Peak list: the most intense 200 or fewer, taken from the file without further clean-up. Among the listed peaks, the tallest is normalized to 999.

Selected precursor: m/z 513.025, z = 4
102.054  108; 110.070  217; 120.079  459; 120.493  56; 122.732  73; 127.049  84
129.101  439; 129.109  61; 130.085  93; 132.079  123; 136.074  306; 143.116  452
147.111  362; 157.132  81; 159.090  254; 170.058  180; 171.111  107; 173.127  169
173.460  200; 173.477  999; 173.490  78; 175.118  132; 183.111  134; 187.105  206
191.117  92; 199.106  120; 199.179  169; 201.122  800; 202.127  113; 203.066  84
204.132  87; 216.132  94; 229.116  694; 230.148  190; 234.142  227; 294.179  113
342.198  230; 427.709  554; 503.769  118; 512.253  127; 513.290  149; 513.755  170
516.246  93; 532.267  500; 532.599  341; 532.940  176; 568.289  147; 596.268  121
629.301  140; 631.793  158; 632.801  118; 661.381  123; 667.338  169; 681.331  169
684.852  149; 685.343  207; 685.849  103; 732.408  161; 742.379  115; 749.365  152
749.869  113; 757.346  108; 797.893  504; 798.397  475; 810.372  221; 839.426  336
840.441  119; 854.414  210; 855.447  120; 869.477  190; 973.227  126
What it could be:
  IDLLPESFQHHASGLAVSK (99%)
Backbone bonds with an ion: 11 of 18
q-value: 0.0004
Neutral mass: 2048.071 Da
Assignments:
201.12 a2
229.12 b2
797.89 y15++
532.27 y15+++
798.40 y15++ M+1
120.08 immonium F
129.10 y1-H2O
147.11 y1
532.60 y15+++ M+1
342.20 b3
234.14 y2
110.07 immonium H
869.48 y9
732.41 y8
749.37 y14++
684.85 y13++
661.38 y7
503.77 y10++
202.13 a2 M+1
749.87 y14++ M+1
102.05 immonium E
216.13 y2-H2O
130.09 y1-NH3

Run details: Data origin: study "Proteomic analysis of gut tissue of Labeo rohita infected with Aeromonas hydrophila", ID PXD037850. This sample is of Labeo rohita origin. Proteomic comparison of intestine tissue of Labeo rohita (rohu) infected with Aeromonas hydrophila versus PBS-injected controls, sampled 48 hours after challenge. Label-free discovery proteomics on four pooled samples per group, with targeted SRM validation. Conditions of this sample: material: intestine tissue; treatment: vehicle (PBS injection); time: 48 hours post infection. Digestion of the proteins employed trypsin. Which instrument and fragmentation? Orbitrap Fusion and HCD.